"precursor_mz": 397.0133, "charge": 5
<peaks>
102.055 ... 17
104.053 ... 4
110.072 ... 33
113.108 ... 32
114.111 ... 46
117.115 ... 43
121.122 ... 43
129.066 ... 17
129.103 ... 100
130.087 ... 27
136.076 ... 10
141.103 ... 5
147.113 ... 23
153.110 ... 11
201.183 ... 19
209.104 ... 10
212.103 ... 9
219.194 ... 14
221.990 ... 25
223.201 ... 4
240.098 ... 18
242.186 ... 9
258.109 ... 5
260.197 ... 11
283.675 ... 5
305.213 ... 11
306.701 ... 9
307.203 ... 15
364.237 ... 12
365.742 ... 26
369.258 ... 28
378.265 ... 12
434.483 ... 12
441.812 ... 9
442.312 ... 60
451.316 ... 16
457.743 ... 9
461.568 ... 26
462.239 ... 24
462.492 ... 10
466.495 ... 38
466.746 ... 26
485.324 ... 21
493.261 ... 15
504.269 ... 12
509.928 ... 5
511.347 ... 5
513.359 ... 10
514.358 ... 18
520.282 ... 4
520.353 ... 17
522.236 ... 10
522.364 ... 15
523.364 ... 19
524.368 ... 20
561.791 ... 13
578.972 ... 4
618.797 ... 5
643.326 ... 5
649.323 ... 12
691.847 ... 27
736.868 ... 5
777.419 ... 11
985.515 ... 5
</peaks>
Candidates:
- VEQLKPYHAHKEEMIK at M+1 (0.90)
Elemental formula: C89H142N24O25S | Theoretical neutral mass: 1979.0299 Da | Explained intensity: 33% | Cleavages seen: 11 of 15
Marked peaks: y1+ (147.113), y2+ (260.197), y4+ (520.282), y5+ (649.323), y6+ (777.419), y7++ (457.743), y8+ (985.515), y8++ (493.261), y9++ (561.791), y10++ (643.326), y11++ (691.847), y11+++ (461.568), y12+++ (504.269), y1-H2O+ (129.103), y1-NH3+ (130.087), y2-H2O+ (242.186), E immonium (102.055), M immonium (104.053), H immonium (110.072), Y immonium (136.076)

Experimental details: The biological material was derived from Homo sapiens. The sample: material: kidney tissue; method: LC-MS/MS, Q Exactive HF. Protein cleavage by trypsin. Fragmentation technique: HCD.